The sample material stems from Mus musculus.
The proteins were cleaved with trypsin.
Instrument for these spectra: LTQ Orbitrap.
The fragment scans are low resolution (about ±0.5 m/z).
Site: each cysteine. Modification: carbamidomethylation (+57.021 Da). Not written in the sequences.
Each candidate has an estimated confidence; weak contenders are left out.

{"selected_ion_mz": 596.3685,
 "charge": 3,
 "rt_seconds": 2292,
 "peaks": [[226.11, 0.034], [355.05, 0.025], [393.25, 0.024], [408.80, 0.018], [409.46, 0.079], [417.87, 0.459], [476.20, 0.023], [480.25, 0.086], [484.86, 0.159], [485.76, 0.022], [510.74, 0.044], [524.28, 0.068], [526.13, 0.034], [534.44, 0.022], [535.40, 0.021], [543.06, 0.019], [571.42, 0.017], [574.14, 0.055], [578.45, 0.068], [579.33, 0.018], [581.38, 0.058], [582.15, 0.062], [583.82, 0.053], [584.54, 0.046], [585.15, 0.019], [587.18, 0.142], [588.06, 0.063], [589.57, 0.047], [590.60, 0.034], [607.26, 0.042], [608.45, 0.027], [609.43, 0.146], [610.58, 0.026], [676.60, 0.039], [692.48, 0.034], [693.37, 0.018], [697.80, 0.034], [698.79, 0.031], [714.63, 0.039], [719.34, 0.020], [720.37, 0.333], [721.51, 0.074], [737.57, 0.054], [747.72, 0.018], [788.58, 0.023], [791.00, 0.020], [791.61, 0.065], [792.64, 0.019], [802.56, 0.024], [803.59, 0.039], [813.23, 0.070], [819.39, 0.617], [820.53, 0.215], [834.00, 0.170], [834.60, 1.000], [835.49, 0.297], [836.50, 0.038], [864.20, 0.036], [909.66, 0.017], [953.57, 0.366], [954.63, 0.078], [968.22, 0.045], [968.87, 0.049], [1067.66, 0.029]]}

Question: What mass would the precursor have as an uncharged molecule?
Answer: That works out to 1786.084 Da: (m/z − 1.00728) × 3.

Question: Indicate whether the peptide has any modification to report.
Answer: Yes. The peptide carries the following: a heavy SILAC label on R1, a heavy SILAC label on K8 and a heavy SILAC label on R15.

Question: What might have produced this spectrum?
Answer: R[Label:13C(6)]TEITIVK[Label:13C(6)]PQESVLR[Label:13C(6)]
Confidence: high, 99%
Runners-up: -

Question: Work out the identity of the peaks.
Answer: {"417.87": "y7++", "480.25": "y4", "484.86": "y8++", "534.44": "y9++", "607.26": "b5", "609.43": "y5", "610.58": "y5 M+1", "720.37": "b6", "721.51": "b6 M+1", "737.57": "y6", "813.23": "y14++", "819.39": "b7", "820.53": "b7 M+1", "834.60": "y7", "835.49": "y7 M+1", "953.57": "b8", "954.63": "b8 M+1", "1067.66": "y9"}

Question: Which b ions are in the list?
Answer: b5, b6, b7 and b8.

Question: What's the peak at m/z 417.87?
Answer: You are looking at y7++ at m/z 417.87, which corresponds to the last 7 residues (PQESVLR), charge 2+.

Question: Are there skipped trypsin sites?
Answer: Zero.

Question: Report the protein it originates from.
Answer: Septin-9 (Septin9, Q80UG5), residues 150 to 164.